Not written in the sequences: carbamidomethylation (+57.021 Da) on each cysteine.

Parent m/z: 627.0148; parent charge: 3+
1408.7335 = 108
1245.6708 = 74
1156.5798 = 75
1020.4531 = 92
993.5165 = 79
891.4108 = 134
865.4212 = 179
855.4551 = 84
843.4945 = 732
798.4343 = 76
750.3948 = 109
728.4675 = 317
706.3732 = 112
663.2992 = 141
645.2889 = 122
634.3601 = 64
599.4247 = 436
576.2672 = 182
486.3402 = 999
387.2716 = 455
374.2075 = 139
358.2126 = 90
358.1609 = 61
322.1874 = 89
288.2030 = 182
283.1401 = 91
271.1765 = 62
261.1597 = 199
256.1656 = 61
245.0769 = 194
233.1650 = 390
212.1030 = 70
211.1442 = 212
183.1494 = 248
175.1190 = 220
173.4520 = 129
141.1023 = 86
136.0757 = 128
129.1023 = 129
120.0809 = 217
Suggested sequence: IFPIYSDSIDEIVVLR, 99%
Calculated monoisotopic mass: 1878.0139 Da
Precursor mass error: +4.6 ppm
Backbone bonds with an ion: 11 of 15
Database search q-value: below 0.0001
Organism: Sulfurospirillum multivorans
Precursor neutral mass: 1878.023 Da
Stretches of unproven order: I1-F2, S6-I9
Peak assignments: [(120.0809, "F immonium"), (136.0757, "Y immonium"), (175.1190, "y1"), (183.1494, "int PI-28"), (211.1442, "int PI"), (233.1650, "a2"), (245.0769, "int DE"), (261.1597, "b2"), (271.1765, "y2-17"), (288.2030, "y2"), (358.1609, "int IDE"), (358.2126, "b3"), (374.2075, "int PIY"), (387.2716, "y3"), (486.3402, "y4"), (576.2672, "int PIYSD"), (599.4247, "y5"), (634.3601, "b5"), (663.2992, "int PIYSDS"), (728.4675, "y6"), (843.4945, "y7"), (1245.6708, "y11"), (1408.7335, "y12")]
Another precursor seems to contribute: APNAIAALYKDWLEFR, charge 3, m/z 626.67; its peaks: b3 283.1401, y2 322.1874, y5 750.3948, y6 865.4212, y7 993.5165, y8 1156.5798

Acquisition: The study covers Sulfurospirillum multivorans and Sulfurospirillum cavolei NBRC 109482. Conditions of this sample: material: cells; extract: crude extract, short SDS gel cleanup. For digestion, trypsin was used. For these measurements the instrument was Orbitrap Fusion and fragmentation was done by HCD.